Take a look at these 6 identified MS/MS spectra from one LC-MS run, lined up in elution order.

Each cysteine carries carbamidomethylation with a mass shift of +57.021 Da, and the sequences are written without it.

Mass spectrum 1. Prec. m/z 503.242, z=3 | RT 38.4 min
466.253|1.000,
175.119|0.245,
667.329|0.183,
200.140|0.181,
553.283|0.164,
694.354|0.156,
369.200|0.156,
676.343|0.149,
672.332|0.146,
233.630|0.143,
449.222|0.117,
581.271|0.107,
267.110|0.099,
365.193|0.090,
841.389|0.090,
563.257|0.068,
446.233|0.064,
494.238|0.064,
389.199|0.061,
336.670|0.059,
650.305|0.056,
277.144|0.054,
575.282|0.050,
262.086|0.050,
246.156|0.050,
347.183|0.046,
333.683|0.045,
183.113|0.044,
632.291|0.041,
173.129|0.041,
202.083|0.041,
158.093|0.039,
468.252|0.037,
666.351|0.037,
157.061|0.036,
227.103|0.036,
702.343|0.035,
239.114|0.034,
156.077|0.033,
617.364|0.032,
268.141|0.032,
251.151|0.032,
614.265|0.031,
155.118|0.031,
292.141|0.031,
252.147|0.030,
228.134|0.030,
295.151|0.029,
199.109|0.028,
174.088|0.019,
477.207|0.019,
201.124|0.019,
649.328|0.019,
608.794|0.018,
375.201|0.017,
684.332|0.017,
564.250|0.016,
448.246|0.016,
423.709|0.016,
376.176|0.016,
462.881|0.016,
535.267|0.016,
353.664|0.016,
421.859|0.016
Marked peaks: 175.119 is y1+, 369.200 is y3+, 466.253 is y4+, 233.630 is y4++, 553.283 is y5+, 277.144 is y5++, 667.329 is y6+, 228.134 is b2+, 365.193 is b3+, 494.238 is b4+, 581.271 is b5+, 694.354 is b6+, 841.389 is b7+, 158.093 is y1-NH3+, 295.151 is y2-NH3+, 449.222 is y4-NH3+, 268.141 is y5-H2O++, 650.305 is y6-NH3+, 347.183 is b3-H2O+, 477.207 is b4-NH3+, 563.257 is b5-H2O+, 676.343 is b6-H2O+, 200.140 is a2+, 173.129 is int SL-CO, 174.088 is int NS-CO, 183.113 is int SL-H2O, 201.124 is int SL, 202.083 is int NS, 239.114 is int HE-CO, 251.151 is int LH, 262.086 is int M(+15.99)N, 267.110 is int HE, 292.141 is int PGH
Candidates, best first: {"NLHESLM(+15.99)NSPGHR": 0.99}
Elemental formula: C61H98N22O21S
Monoisotopic mass: 1506.6998 Da
From protein: PaxA, putative (SPO0227, Q5LX13)
Organism: Ruegeria pomeroyi
Residues the ladder does not order: N1-L2, G11-H12
Probably mixed in: KAQAESSMPEAEAR (3+), giving 246.156 is y2+, 375.201 is y3+, 575.282 is y5+, 672.332 is y6+, 702.343 is b7+

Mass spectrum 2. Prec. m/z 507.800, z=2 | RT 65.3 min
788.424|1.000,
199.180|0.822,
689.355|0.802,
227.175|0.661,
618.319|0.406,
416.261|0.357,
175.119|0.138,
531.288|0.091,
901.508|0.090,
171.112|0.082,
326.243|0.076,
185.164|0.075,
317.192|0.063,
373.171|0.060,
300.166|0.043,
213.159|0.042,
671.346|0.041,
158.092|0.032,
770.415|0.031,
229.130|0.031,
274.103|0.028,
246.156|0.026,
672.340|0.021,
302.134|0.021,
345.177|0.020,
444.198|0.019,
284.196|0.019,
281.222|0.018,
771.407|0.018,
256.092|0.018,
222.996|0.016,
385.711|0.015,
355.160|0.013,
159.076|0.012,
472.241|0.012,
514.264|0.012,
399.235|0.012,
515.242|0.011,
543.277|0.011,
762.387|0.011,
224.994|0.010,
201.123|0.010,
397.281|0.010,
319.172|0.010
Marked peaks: 175.119 is y1+, 246.156 is y2+, 317.192 is y3+, 416.261 is y4+, 531.288 is y5+, 618.319 is y6+, 689.355 is y7+, 788.424 is y8+, 901.508 is y9+, 227.175 is b2+, 326.243 is b3+, 397.281 is b4+, 158.092 is y1-NH3+, 229.130 is y2-NH3+, 300.166 is y3-NH3+, 399.235 is y4-NH3+, 514.264 is y5-NH3+, 671.346 is y7-H2O+, 770.415 is y8-H2O+, 385.711 is y8-H2O++, 199.180 is a2+, 159.076 is int AS, 171.112 is int VA, 185.164 is int LV-CO, 213.159 is int LV, 256.092 is int ASD-H2O, 274.103 is int ASD, 284.196 is int LVA, 302.134 is int SDV, 373.171 is int VASD
Candidates, best first: {"LLVASDVAAR": 0.99}
Elemental formula: C44H79N13O14
Monoisotopic mass: 1013.5869 Da
From protein: DEAD-box ATP-dependent RNA helicase RhpA (rhlE, Q5LTH1)
Organism: Ruegeria pomeroyi
Residues the ladder does not order: none

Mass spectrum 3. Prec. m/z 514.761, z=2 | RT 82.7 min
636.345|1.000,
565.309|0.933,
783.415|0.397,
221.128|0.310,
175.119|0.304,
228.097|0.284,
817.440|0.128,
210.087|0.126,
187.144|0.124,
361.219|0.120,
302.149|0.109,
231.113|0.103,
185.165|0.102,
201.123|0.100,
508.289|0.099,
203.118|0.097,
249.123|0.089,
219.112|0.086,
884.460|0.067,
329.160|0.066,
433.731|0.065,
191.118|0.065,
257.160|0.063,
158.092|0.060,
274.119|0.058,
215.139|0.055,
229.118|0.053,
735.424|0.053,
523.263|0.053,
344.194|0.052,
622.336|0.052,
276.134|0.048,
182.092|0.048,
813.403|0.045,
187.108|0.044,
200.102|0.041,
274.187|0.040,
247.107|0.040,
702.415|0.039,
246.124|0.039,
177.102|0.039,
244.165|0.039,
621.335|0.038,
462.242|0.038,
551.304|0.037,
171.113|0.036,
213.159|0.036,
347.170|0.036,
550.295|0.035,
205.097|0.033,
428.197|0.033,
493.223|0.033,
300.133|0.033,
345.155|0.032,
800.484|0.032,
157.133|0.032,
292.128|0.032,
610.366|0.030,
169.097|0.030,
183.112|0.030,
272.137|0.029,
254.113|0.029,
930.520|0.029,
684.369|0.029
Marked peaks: 175.119 is y1+, 274.187 is y2+, 361.219 is y3+, 508.289 is y4+, 565.309 is y5+, 636.345 is y6+, 783.415 is y7+, 884.460 is y8+, 158.092 is y1-NH3+, 257.160 is y2-NH3+, 344.194 is y3-NH3+, 433.731 is y8-H2O++, 228.097 is b3-H2O+, 169.097 is int SV-H2O, 177.102 is int GF-CO, 187.108 is int SV, 191.118 is int FA-CO, 205.097 is int GF, 219.112 is int FA, 221.128 is int TF-CO, 231.113 is int TF-H2O, 249.123 is int TF, 274.119 is int GFS-H2O, 276.134 is int FAG, 292.128 is int GFS
Candidates, best first: {"GSTFAGFSVR": 0.99}
Elemental formula: C46H69N13O14
Monoisotopic mass: 1027.5087 Da
From protein: Oxidoreductase, FAD-binding protein (SPOA0208, Q5LL21)
Organism: Ruegeria pomeroyi
Residues the ladder does not order: G1-S2

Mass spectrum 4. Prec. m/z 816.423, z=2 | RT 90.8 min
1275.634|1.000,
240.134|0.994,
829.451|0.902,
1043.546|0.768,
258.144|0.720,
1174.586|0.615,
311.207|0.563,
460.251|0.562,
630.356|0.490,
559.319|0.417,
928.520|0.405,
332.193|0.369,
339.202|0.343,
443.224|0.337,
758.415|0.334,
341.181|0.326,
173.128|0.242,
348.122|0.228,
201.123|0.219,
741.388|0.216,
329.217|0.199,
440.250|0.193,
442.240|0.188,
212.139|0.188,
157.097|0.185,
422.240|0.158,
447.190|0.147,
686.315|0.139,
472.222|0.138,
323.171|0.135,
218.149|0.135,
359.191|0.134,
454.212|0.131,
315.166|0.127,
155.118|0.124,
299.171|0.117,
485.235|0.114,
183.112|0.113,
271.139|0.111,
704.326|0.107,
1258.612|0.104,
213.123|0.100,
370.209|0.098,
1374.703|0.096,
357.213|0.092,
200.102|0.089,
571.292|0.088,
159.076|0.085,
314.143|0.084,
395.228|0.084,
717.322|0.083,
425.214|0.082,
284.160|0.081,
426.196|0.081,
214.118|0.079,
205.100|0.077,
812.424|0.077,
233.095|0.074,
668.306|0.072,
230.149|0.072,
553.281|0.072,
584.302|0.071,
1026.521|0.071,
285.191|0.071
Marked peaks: 218.149 is y2+, 332.193 is y3+, 460.251 is y4+, 559.319 is y5+, 630.356 is y6+, 758.415 is y7+, 829.451 is y8+, 928.520 is y9+, 1043.546 is y10+, 1174.586 is y11+, 1275.634 is y12+, 1374.703 is y13+, 157.097 is b2+, 258.144 is b3+, 357.213 is b4+, 704.326 is b7+, 201.123 is y2-NH3+, 315.166 is y3-NH3+, 442.240 is y4-H2O+, 443.224 is y4-NH3+, 741.388 is y7-NH3+, 812.424 is y8-NH3+, 1026.521 is y10-NH3+, 1258.612 is y12-NH3+, 240.134 is b3-H2O+, 339.202 is b4-H2O+, 440.250 is b5-H2O+, 571.292 is b6-H2O+, 686.315 is b7-H2O+, 230.149 is a3+, 329.217 is a4+, 159.076 is int GT, 200.102 is int AQ, 205.100 is int TM-CO, 233.095 is int TM, 271.139 is int AQA, 299.171 is int VAQ, 314.143 is int QNA, 348.122 is int TMD, 359.191 is int GTVT, 370.209 is int VAQA, 447.190 is int VTMD
Candidates, best first: {"VGTVTMDVAQAVQNAK": 0.99}
Elemental formula: C68H118N20O24S
Monoisotopic mass: 1630.8349 Da
From protein: Large ribosomal subunit protein uL1 (rplA, Q5LMQ0)
Organism: Ruegeria pomeroyi
Residues the ladder does not order: V1-G2, A15-K16

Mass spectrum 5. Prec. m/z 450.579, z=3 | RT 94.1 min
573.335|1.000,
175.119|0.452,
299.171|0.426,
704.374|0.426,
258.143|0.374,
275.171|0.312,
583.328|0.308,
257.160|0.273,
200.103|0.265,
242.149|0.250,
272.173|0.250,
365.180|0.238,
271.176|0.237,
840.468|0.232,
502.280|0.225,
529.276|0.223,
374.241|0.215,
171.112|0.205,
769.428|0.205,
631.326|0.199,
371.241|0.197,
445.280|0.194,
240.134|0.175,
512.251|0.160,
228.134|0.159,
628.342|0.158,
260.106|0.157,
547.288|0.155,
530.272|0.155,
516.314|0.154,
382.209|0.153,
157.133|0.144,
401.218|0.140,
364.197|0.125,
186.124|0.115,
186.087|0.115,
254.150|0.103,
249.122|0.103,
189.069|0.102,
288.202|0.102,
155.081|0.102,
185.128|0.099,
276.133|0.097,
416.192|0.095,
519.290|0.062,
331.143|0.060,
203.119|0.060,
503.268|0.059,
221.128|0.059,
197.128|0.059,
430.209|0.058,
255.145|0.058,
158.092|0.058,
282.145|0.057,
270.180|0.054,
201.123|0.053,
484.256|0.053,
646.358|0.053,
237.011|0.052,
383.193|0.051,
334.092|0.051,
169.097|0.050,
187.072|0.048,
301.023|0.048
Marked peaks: 275.171 is y2+, 374.241 is y3+, 445.280 is y4+, 516.314 is y5+, 573.335 is y6+, 704.374 is y7+, 186.087 is b2+, 299.171 is b3+, 547.288 is b5+, 646.358 is b6+, 257.160 is y2-H2O+, 258.143 is y2-NH3+, 282.145 is b3-NH3+, 382.209 is b4-H2O+, 383.193 is b4-NH3+, 529.276 is b5-H2O+, 628.342 is b6-H2O+, 158.092 is a2+, 271.176 is a3+, 519.290 is a5+, 171.112 is int GL, 189.069 is int MG, 200.103 is int GAA, 221.128 is int TF-CO, 228.134 is int VQ, 242.149 is int AAV, 249.122 is int TF, 260.106 is int MGA, 331.143 is int MGAA
Candidates, best first: {"QGLTFVMGAAVQK": 0.99}
Elemental formula: C60H100N16O17S
Monoisotopic mass: 1348.7173 Da
From protein: Dihydrolipoyl dehydrogenase (lpdA, Q5LXD1)
Organism: Ruegeria pomeroyi
Residues the ladder does not order: Q1-G2, T4-F5, Q12-K13

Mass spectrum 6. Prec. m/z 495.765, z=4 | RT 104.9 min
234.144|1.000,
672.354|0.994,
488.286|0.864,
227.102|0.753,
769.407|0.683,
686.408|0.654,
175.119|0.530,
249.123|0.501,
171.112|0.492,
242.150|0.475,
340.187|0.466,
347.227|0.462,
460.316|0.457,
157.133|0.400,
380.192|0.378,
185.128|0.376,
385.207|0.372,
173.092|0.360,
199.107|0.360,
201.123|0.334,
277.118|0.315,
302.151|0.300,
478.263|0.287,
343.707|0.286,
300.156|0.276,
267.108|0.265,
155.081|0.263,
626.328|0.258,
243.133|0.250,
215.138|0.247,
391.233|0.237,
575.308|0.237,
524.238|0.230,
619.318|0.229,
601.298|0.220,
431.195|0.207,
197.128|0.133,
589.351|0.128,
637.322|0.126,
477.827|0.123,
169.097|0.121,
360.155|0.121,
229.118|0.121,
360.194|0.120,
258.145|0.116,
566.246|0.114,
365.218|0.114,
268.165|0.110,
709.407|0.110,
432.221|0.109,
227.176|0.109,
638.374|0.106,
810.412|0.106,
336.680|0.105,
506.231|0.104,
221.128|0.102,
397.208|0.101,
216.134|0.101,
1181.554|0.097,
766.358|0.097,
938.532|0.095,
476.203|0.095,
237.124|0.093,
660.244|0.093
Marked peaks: 234.144 is y2+, 347.227 is y3+, 460.316 is y4+, 589.351 is y5+, 686.408 is y6+, 343.707 is y6++, 709.407 is y13++, 173.092 is b2+, 1181.554 is b11+, 216.134 is y2-H2O+, 155.081 is b2-H2O+, 302.151 is b3-H2O+, 431.195 is b4-H2O+, 476.203 is b9-H2O++, 340.187 is int LPE, 506.231 is int PGDHV, 619.318 is int PGDHVL
Candidates, best first: {"ATFENPGDHVLLPEIISK": 0.90}
Elemental formula: C90H142N22O28
Monoisotopic mass: 1979.0364 Da
From protein: Glutamate/glutamine/aspartate/asparagine ABC transporter, periplasmic substrate-binding protein (SPO0519, Q5LW24)
Organism: Ruegeria pomeroyi
Residues the ladder does not order: A1-T2, F3-N5, P6-L11, S17-K18
Probably mixed in: AVALMDLPPGLEEK (3+), giving 171.112 is b2+, 242.150 is b3+, 601.298 is b6+, 672.354 is y6+, 769.407 is y7+

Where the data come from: Species in the dataset: Alteromonas macleodii and Ruegeria pomeroyi DSS-3. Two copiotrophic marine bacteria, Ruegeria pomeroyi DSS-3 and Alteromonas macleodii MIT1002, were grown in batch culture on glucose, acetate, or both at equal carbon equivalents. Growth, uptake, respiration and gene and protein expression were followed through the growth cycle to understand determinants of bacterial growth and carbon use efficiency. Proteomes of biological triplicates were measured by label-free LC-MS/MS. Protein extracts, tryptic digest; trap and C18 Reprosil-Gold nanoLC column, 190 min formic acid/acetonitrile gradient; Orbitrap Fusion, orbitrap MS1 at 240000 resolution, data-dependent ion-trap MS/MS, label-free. Conditions of this sample: strain: DSS-3; material: cells; medium: acetate. The proteins underwent trypsin digestion. Recorded on Orbitrap Fusion.